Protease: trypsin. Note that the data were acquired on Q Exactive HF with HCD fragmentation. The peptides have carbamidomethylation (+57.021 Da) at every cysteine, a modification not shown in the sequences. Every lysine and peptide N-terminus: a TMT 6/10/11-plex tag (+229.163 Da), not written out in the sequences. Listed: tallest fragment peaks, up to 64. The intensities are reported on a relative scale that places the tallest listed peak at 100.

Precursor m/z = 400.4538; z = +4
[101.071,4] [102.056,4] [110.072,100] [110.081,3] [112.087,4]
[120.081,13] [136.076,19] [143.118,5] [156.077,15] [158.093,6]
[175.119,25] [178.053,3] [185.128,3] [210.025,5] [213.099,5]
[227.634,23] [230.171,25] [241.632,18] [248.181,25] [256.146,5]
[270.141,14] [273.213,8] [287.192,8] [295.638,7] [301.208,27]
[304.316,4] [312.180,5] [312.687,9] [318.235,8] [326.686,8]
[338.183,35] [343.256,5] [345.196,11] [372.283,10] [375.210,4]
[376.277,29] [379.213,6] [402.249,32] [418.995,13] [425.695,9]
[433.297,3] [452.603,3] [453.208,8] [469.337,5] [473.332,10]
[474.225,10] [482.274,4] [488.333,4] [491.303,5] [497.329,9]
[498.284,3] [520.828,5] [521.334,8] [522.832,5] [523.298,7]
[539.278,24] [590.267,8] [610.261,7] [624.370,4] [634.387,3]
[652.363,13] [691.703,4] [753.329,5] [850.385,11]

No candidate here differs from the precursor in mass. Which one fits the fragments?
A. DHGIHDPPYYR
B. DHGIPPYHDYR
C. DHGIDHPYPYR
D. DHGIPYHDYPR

Which one? B, DHGIPPYHDYR.

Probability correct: 0.99
Annotated peaks:
immonium H: 110.072
immonium R-NH3: 112.087
immonium Y: 136.076
y1-NH3: 158.093
y1: 175.119
cleaved tag: 230.171
b2^2+: 241.632
b3^2+: 270.141
y4^2+: 295.638
b4^2+: 326.686
y2: 338.183
b1: 345.196
b5^2+: 375.210
y6^2+: 425.695
y3: 453.208
y7^2+: 474.225
b3: 539.278
y4: 590.267
PPYHD internal: 610.261
a4: 624.370
b4: 652.363
y5: 753.329
y6: 850.385